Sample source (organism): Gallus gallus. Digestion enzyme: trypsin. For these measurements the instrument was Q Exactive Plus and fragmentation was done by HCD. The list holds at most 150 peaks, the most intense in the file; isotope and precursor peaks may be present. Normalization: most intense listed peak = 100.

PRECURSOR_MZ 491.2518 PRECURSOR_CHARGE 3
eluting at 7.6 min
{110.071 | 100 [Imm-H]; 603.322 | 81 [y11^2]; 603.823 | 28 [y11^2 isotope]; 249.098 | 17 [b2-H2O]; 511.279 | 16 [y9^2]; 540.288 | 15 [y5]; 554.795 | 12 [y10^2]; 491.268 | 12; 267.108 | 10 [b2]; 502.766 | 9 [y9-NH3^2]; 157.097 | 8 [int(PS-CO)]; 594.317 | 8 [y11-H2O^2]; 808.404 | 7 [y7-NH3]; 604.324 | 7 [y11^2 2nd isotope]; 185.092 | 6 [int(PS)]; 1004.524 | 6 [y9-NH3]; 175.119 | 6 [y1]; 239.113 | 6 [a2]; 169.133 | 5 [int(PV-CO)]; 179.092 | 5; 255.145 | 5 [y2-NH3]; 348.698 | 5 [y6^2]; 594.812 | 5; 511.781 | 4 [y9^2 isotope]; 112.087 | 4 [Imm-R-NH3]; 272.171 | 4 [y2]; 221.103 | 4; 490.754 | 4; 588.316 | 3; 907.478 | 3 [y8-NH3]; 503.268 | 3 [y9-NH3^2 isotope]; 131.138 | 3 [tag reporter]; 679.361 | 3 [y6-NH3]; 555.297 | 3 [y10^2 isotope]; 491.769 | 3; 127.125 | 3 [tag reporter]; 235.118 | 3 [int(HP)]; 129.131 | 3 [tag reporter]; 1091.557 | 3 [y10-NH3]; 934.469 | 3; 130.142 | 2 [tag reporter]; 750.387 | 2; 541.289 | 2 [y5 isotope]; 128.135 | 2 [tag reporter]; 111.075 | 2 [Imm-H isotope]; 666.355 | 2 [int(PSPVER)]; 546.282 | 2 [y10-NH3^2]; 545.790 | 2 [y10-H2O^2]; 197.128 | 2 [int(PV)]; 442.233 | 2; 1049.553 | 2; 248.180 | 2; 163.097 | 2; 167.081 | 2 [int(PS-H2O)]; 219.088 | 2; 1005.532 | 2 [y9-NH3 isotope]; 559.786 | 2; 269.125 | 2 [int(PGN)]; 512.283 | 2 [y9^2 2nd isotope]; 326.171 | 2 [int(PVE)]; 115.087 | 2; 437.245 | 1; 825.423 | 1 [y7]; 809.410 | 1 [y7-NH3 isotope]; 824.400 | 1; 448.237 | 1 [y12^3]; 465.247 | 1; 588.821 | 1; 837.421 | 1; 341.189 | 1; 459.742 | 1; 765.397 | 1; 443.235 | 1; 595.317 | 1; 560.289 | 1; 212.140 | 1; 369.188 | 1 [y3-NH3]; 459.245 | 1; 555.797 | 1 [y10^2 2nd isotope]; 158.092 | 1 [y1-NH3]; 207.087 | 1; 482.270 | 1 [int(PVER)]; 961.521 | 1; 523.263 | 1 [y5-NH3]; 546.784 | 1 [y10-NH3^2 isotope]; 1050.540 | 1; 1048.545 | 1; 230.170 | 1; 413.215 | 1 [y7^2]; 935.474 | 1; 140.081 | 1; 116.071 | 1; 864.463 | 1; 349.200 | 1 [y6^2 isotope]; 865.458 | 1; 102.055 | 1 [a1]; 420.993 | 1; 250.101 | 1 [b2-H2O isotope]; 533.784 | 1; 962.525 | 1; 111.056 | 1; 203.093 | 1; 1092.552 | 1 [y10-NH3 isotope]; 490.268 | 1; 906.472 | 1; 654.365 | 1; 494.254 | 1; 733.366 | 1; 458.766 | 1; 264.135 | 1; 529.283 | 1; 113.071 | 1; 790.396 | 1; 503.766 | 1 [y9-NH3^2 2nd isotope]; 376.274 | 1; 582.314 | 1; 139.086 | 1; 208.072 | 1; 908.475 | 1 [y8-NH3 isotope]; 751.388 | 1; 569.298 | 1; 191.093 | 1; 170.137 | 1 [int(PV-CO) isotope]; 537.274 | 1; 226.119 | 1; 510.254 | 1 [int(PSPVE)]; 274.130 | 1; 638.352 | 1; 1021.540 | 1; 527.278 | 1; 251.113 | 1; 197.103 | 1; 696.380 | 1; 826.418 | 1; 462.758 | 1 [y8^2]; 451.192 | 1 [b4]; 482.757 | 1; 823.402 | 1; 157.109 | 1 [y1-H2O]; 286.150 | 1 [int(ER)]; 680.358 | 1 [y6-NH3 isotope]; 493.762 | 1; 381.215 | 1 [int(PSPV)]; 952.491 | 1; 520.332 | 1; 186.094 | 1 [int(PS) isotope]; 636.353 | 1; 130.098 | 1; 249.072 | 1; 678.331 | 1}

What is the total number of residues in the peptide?
Residues: 13.

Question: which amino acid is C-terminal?
Arginine (R).

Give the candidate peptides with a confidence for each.
[+42.0106]-SHPSPVERPGNPR (0.99)